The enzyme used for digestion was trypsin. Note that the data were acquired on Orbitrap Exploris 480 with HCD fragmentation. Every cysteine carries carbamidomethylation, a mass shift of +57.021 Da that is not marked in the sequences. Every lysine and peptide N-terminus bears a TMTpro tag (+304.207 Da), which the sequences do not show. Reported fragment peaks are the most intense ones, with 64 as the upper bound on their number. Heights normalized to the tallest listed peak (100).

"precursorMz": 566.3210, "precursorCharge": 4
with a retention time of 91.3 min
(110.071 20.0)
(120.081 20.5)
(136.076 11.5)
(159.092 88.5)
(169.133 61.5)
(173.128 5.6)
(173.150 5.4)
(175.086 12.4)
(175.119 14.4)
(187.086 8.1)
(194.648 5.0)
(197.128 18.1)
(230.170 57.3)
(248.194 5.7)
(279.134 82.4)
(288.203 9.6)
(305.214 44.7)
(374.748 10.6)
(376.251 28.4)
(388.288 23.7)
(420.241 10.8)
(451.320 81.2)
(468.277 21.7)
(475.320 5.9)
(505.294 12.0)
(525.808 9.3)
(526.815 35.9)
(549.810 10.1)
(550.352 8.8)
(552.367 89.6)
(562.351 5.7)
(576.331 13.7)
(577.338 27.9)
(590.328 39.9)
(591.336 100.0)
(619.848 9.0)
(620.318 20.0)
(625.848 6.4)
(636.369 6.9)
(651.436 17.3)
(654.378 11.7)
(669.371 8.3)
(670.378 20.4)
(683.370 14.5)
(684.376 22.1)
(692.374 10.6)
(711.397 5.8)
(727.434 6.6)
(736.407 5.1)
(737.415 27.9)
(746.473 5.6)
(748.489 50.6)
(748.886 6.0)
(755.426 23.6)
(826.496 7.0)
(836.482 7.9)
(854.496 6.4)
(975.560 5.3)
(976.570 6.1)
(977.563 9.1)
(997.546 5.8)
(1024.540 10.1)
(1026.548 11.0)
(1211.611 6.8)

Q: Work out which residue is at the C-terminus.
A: K (lysine).

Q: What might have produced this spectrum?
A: AEDKEWM[Oxidation]PVTK (prob. 98%)

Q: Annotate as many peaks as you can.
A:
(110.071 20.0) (?)
(120.081 20.5) (?)
(136.076 11.5) (?)
(159.092 88.5) (Imm-W)
(169.133 61.5) (int. PV-CO)
(173.128 5.6) (?)
(173.150 5.4) (?)
(175.086 12.4) (?)
(175.119 14.4) (?)
(187.086 8.1) (?)
(194.648 5.0) (?)
(197.128 18.1) (int. PV)
(230.170 57.3) (?)
(248.194 5.7) (?)
(279.134 82.4) (?)
(288.203 9.6) (?)
(305.214 44.7) (intact tag)
(374.748 10.6) (y4++)
(376.251 28.4) (b1)
(388.288 23.7) (?)
(420.241 10.8) (?)
(451.320 81.2) (y1)
(468.277 21.7) (?)
(475.320 5.9) (?)
(505.294 12.0) (b2)
(525.808 9.3) (?)
(526.815 35.9) (b4++)
(549.810 10.1) (?)
(550.352 8.8) (?)
(552.367 89.6) (y2)
(562.351 5.7) (int. KE)
(576.331 13.7) (?)
(577.338 27.9) (?)
(590.328 39.9) (?)
(591.336 100.0) (b5++)
(619.848 9.0) (?)
(620.318 20.0) (b3)
(625.848 6.4) (?)
(636.369 6.9) (?)
(651.436 17.3) (y3)
(654.378 11.7) (?)
(669.371 8.3) (?)
(670.378 20.4) (?)
(683.370 14.5) (?)
(684.376 22.1) (b6++)
(692.374 10.6) (?)
(711.397 5.8) (?)
(727.434 6.6) (?)
(736.407 5.1) (?)
(737.415 27.9) (?)
(746.473 5.6) (?)
(748.489 50.6) (y4)
(748.886 6.0) (b7-H2O++)
(755.426 23.6) (?)
(826.496 7.0) (?)
(836.482 7.9) (?)
(854.496 6.4) (?)
(975.560 5.3) (?)
(976.570 6.1) (?)
(977.563 9.1) (?)
(997.546 5.8) (?)
(1024.540 10.1) (?)
(1026.548 11.0) (?)
(1211.611 6.8) (?)

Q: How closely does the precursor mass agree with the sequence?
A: Since the calculated m/z is 566.3210, the error works out to +0.1 ppm.

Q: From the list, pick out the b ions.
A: b1, b2, b3, b4, b5 and b6.